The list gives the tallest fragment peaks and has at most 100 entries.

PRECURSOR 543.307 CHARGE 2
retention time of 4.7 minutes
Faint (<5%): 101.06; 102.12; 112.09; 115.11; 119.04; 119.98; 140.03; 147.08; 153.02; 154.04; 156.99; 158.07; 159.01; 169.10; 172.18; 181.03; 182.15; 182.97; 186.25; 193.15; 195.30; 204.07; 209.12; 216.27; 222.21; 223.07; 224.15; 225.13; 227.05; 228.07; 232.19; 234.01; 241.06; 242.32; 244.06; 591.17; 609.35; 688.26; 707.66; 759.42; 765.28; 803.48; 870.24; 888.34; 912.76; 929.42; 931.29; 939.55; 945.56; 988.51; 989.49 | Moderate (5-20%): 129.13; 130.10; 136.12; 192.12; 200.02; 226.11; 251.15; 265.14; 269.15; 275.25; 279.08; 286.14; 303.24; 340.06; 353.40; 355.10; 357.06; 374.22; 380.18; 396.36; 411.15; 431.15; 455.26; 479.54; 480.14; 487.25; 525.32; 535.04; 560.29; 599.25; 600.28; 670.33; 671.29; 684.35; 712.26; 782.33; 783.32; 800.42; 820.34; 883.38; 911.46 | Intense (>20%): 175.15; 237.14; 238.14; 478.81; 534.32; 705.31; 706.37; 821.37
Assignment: EREALLAQR (near certain, 99%)
PTMs: none; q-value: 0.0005; Measured neutral mass: 1084.599 Da; Residues whose order the peaks leave open: A4-L5
Fragment assignments:
102.12 → a1
158.07 → y1-17
175.15 → y1
269.15 → b2-17
286.14 → b2
303.24 → y2
374.22 → y3
478.81 → y8^2+
487.25 → y4
534.32 → precursor-18^2+
599.25 → b5
671.29 → y6
684.35 → a6
712.26 → b6
782.33 → y7-18
783.32 → b7
800.42 → y7
911.46 → b8
939.55 → y8-17

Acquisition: Proteins were cut into peptides with trypsin. MS/MS acquired on Orbitrap Fusion Lumos. MS2 resolution: low (0.5 m/z tolerance).